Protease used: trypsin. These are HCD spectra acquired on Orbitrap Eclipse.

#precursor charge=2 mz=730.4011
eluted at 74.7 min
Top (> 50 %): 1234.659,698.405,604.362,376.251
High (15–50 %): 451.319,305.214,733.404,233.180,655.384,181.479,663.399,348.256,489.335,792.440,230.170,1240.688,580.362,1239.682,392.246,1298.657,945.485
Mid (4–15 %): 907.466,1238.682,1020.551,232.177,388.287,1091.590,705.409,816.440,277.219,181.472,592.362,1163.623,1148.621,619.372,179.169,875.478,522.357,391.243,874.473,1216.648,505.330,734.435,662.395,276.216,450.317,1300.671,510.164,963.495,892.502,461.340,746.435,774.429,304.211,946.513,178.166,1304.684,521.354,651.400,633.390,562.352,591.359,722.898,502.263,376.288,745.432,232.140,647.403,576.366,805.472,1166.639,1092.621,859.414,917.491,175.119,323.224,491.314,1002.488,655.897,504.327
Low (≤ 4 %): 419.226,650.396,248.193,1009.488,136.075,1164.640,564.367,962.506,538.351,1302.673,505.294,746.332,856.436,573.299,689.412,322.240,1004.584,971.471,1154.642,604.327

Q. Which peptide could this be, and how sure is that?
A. (tmtpro)-ALDEM(ox)EK(tmtpro) 99%

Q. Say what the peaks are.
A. y1 at 451.319 | y2 at 580.362 | y4 at 856.436 | y5 at 971.471 | b1 at 376.251 | b2 at 489.335 | b3 at 604.362 | b4 at 733.404 | b6 at 1009.488 | y2-H2O at 562.352 | y3-CH4SO at 663.399 | y4-CH4SO at 792.440 | y5-CH4SO at 907.466 | y6-CH4SO at 1020.551 | b5-CH4SO at 816.440 | b6-CH4SO at 945.485 | a1 at 348.256 | a2 at 461.340 | a3 at 576.366 | a4 at 705.409 | prec-CH4SO^2 at 698.405 | whole tag at 305.214

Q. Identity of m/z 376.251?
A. m/z 376.251 is due to b1, that is, the first residue (A), charge 1+.

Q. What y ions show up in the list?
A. y1, y2, y4 and y5.

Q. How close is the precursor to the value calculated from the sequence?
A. The m/z calculates to 730.4015, so the error is -0.6 ppm.

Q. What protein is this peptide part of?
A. Paraspeckle component 1 (PSPC1, Q8WXF1, Homo sapiens), residues 281 to 287; number of other genes with the same peptide: 1.